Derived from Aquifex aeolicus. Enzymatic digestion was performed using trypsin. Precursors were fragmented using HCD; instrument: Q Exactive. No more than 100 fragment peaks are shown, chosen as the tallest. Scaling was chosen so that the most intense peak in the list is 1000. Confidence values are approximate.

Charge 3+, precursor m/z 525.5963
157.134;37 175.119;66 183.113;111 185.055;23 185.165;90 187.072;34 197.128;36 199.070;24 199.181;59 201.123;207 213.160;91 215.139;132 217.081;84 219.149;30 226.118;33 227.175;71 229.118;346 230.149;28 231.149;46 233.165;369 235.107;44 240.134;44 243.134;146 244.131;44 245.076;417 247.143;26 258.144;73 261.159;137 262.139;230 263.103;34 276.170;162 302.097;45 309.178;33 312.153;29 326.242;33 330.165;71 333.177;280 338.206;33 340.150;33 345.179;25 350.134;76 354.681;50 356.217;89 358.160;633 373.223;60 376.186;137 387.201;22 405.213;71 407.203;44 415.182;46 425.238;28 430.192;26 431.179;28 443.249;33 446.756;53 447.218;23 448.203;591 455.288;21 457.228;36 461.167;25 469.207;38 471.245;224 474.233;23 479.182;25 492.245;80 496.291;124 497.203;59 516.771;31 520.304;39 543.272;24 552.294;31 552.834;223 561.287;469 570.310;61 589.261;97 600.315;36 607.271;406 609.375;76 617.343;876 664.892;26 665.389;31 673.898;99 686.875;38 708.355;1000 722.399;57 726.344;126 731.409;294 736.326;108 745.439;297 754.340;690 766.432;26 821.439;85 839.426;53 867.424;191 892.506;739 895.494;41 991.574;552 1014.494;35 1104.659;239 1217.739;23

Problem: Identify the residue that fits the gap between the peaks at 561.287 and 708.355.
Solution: For a gap of 147.068, the match is phenylalanine (F), with residue mass 147.068.

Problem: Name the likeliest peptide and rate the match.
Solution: KESFDFIFIDADK (very strong)

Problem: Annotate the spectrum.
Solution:
230.149 → a2
240.134 → b2-H2O
244.131 → y2-H2O
258.144 → b2
262.139 → y2
302.097 → int(DAD)
333.177 → y3
345.179 → b3
350.134 → int(SFD)
354.681 → y6++
376.186 → int(DFI)
415.182 → int(IDAD)
430.192 → y4-H2O
431.179 → y4-NH3
448.203 → y4
474.233 → b4-H2O
492.245 → b4
497.203 → int(SFDF)
543.272 → y5-H2O
561.287 → y5
589.261 → b5-H2O
607.271 → b5
708.355 → y6
726.344 → a6
736.326 → b6-H2O
754.340 → b6
821.439 → y7
839.426 → a7
867.424 → b7
1014.494 → b8
Likely also present: IDEIIVFKPLTMR [z=3] - y1 175.119, b2 229.118, b3 358.160, b4 471.245, y5 617.343, y6 745.439, y7 892.506, y8 991.574, y9 1104.659, y10 1217.739